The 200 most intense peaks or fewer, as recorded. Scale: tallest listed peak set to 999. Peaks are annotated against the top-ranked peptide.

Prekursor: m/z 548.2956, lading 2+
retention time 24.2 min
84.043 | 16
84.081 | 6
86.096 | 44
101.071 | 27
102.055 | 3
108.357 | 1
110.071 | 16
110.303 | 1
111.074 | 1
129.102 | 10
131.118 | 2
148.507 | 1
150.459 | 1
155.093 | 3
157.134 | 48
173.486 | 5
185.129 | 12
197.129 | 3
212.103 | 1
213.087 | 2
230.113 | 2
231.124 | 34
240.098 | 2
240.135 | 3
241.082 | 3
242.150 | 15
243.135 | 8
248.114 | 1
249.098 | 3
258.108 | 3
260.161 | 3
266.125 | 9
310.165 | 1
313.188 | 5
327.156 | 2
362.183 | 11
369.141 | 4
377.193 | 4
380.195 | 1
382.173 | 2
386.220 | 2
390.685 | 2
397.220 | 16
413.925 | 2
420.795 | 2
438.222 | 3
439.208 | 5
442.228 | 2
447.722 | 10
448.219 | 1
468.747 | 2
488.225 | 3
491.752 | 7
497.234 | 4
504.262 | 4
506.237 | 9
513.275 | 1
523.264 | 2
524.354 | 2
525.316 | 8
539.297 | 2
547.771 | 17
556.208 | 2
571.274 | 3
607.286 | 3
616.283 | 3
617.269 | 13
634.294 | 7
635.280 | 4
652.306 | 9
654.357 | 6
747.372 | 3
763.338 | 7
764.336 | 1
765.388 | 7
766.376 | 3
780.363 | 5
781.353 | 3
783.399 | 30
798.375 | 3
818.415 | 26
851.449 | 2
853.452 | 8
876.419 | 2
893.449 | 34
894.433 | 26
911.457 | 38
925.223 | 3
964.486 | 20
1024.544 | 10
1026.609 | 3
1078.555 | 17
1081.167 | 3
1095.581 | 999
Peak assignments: precursor 1095.581 | a2 157.134 | Imm-L/I 86.096 | y7 911.457 | y7-H2O 893.449 | y6 783.399 | Imm-Q 101.071 | b7-H2O 818.415 | y7-NH3 894.433 | b8 964.486 | Imm-H 110.071 | y3 397.220 | Imm-E-H2O 84.043 | y2-H2O 242.150 | b2 185.129 | y7-NH3²⁺ 447.722 | y8 1024.544 | y2-NH3 243.135 | y4 525.316 | y6-H2O 765.388 | y5 654.357 | Imm-K-NH3 84.081 | b3 313.188 | y8-NH3²⁺ 504.262 | y6-NH3 766.376 | b5 571.274 | Imm-E 102.055 | y2 260.161 | EKHQ internal 523.264 | b4 442.228 | y3-NH3 380.195 | y7-NH3²⁺+i 448.219 | Imm-H+i 111.074
Peptide candidates:
1) ALQEEKHQL, 90%
2) ALQEEKQHL, 5%
Modified residues: none; Formula: C47H78N14O16; Theoretical neutral mass: 1094.5720 Da; Precursor mass error: +4.2 ppm; Matched intensity: 84%; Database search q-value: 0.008; Species: Homo sapiens; Measured neutral mass: 1094.577 Da

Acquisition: The specimen is from Homo sapiens. Sample conditions: run type: fraction series; strain: SK-N-MC expressing HLA-A*02:01; material: cells; health: Ewing sarcoma; treatment: untreated; extract: HLA class I peptides (bb7.2 immunoprecipitation); fraction: 1. Keep in mind that nobody digested this sample with a protease before measuring it. Spectrometer: Orbitrap Fusion.